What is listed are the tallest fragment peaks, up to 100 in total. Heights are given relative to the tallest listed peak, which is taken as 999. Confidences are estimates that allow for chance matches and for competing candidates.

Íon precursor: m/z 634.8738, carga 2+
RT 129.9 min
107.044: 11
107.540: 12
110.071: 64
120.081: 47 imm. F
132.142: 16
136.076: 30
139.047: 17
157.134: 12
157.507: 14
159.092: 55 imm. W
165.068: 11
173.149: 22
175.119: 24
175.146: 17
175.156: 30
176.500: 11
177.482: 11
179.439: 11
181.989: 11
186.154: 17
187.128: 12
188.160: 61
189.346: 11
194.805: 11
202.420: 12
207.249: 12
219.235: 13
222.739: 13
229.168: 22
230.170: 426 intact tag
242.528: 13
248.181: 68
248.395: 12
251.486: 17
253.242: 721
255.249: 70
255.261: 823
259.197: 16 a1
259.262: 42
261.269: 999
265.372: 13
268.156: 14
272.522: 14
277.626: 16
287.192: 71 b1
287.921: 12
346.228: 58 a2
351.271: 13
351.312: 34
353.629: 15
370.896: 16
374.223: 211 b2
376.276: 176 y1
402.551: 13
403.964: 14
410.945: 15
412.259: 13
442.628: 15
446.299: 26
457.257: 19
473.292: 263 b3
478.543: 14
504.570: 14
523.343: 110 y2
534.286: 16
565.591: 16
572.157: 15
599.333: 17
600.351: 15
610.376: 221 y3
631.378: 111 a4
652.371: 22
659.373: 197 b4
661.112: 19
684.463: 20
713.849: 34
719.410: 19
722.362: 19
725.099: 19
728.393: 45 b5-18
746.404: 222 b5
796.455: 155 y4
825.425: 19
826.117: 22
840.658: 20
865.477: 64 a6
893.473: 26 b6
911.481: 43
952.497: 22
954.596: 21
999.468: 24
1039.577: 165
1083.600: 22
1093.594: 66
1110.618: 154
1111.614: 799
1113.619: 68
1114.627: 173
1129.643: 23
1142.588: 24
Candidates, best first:
* [+229.1629]-GSVWSFK[+229.1629] | 99%
Modifications: a TMT 6/10/11-plex tag on the N-terminus and a TMT 6/10/11-plex tag on K7
Molecular formula: C55[13C]8H95N11[15N]2O14
Precursor error: -0.0 ppm
Explained intensity: 31%
Cleavages seen: 6 of 6
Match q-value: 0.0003
Observed mass: 1267.733 Da

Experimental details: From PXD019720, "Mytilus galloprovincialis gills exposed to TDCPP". The origin of the sample is Mytilus galloprovincialis. Sample details: run type: fraction series; material: gills; mixed conditions: control, solvent control (acetone) and TDCPP 10 µg/L at 7 and 28 days; extract: high pH reversed-phase peptide fraction; fraction: fraction 8. The proteins had been digested by trypsin. Source instrument: LTQ Orbitrap Elite.